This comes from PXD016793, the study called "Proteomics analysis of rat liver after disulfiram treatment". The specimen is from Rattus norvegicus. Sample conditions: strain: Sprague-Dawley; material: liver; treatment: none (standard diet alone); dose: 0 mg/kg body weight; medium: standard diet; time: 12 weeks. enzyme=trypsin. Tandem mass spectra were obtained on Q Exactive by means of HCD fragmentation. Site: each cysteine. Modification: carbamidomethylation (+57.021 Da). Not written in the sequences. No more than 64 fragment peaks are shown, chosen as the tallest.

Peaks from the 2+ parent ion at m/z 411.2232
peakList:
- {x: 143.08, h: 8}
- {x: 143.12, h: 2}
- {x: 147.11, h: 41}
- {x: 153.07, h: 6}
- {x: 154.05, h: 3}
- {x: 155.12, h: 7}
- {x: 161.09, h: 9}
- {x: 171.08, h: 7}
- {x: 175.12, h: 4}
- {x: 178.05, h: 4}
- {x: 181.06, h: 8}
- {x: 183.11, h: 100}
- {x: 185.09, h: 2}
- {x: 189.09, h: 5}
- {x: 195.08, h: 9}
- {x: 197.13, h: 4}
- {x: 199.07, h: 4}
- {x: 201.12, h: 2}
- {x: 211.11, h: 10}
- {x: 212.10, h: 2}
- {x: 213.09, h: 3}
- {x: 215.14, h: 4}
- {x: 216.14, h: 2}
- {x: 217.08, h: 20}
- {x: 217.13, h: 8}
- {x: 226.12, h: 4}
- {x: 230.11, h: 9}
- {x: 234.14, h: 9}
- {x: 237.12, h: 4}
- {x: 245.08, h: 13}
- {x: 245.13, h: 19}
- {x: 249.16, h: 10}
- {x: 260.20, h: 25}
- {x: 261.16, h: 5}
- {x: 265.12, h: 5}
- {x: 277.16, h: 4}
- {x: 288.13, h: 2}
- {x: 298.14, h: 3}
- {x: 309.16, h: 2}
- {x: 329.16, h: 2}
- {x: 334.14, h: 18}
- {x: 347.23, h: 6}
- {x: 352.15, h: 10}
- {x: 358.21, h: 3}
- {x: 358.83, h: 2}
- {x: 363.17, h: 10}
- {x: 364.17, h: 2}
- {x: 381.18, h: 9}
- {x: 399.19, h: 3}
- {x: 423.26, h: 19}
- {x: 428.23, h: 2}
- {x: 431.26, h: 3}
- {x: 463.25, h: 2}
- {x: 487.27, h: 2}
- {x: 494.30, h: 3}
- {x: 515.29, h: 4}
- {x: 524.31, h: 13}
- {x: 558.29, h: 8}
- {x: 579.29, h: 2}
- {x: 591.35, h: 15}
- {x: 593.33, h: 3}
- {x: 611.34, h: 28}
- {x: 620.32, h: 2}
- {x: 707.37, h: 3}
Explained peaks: {"y1": 147.11, "y2": 260.20, "y3": 423.26, "y4": 524.31, "y5": 611.34, "b2": 211.11, "b3": 298.14, "b4": 399.19, "y5-18": 593.33, "b4-18": 381.18, "a2": 183.11, "internal ST-28": 161.09, "internal ST-18": 171.08, "internal ST": 189.09, "internal TY-28": 237.12, "internal YI-28": 249.16, "internal TY": 265.12, "internal YI": 277.16, "internal STY-18": 334.14, "internal STY": 352.15}
Sequence: (pyro)-EVSTYIK (70%)
Observed mass: 820.432 Da